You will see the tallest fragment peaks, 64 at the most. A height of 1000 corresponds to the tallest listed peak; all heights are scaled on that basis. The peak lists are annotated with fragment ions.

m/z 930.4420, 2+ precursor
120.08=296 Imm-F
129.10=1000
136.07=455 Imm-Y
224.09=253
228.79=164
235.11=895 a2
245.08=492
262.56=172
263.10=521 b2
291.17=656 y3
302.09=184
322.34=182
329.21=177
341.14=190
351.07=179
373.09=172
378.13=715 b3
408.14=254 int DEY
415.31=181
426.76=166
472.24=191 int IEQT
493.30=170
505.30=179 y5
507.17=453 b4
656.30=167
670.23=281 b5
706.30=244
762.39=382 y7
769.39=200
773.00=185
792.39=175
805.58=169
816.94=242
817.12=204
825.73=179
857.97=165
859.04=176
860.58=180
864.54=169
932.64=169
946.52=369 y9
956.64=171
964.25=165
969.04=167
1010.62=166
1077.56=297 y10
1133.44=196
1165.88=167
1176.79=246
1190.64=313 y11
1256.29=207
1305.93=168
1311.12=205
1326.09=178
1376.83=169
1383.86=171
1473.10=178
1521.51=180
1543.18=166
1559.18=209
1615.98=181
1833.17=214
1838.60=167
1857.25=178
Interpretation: DFDEYIMAIEQTIKSG
ID confidence: 0.99
Modified residues: none
Chemical formula: C82H126N18O29S
Theoretical neutral mass: 1858.8659 Da
Intensity explained: 38%
Bonds covered: 9 of 15
Protein: Complement C3 (C3, P01024)
Taxon: Homo sapiens
Neutral mass: 1858.869 Da

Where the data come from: Species sampled: Homo sapiens. The sample: material: tumor tissue; clinical group: clear cell renal cell carcinoma; extract: HLA class II peptides (Tü39 and L243 immunoprecipitation). Protease digestion: not performed. Instrument: LTQ Orbitrap, HCD.